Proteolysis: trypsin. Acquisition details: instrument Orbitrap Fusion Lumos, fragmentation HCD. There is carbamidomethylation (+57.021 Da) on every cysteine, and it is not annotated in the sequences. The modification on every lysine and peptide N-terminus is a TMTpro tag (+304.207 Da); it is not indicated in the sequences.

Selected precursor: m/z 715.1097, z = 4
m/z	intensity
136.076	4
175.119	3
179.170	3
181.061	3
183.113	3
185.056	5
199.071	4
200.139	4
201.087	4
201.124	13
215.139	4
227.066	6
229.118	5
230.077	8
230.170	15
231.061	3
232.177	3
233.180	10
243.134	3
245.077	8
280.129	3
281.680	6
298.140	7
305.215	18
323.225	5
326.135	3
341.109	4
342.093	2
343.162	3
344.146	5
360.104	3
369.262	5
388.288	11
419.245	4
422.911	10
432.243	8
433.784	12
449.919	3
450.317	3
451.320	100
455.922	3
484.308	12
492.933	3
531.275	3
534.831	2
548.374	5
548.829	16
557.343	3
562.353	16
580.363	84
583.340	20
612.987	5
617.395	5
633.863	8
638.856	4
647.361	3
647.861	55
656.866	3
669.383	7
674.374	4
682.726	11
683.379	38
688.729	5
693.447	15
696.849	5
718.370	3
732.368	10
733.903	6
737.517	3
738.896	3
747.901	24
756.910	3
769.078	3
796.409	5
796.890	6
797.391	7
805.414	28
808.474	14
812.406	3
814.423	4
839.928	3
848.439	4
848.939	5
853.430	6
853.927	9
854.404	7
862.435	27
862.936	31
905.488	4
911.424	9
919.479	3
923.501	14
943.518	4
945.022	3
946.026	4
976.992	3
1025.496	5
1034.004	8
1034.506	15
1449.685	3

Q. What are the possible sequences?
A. {"KETES[Phospho]EAEDNLDDLEK": 0.99}

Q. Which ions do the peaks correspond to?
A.
- int. EA, 201.087
- int. LD-CO, 201.124
- int. LE-CO, 215.139
- int. ED-H2O, 227.066
- int. LD, 229.118
- int. DN, 230.077
- int. DD, 231.061
- int. LE, 243.134
- int. ED, 245.077
- y2-H2O^2+, 281.680
- whole tag, 305.215
- int. DNL, 343.162
- int. LDD, 344.146
- b1^2+, 369.262
- b2^2+, 433.784
- y1, 451.320
- b3^2+, 484.308
- b4^2+, 548.829
- y2-H2O, 562.353
- y2, 580.363
- b5-H3PO4^2+, 583.340
- b6-H3PO4^2+, 647.861
- b7-H3PO4^2+, 683.379
- y3, 693.447
- b6^2+, 696.849
- b7^2+, 732.368
- b1, 737.517
- b8-H3PO4^2+, 747.901
- b8^2+, 796.890
- b8^2+ M+1, 797.391
- b9-H3PO4^2+, 805.414
- y4, 808.474
- b9^2+, 854.404
- b10-H3PO4^2+, 862.435
- b10-H3PO4^2+ M+1, 862.936
- y5-H2O, 905.488
- b10^2+, 911.424
- y5, 923.501
- b13-H3PO4^2+, 1034.004
- b13-H3PO4^2+ M+1, 1034.506

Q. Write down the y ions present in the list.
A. y1, y2, y3, y4 and y5.

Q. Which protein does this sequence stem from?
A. Serine/arginine repetitive matrix protein 1 (SRRM1, Q8IYB3), residues 870 to 885.

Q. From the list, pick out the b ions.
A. b1, b2, b3, b4, b6, b7, b8, b9 and b10.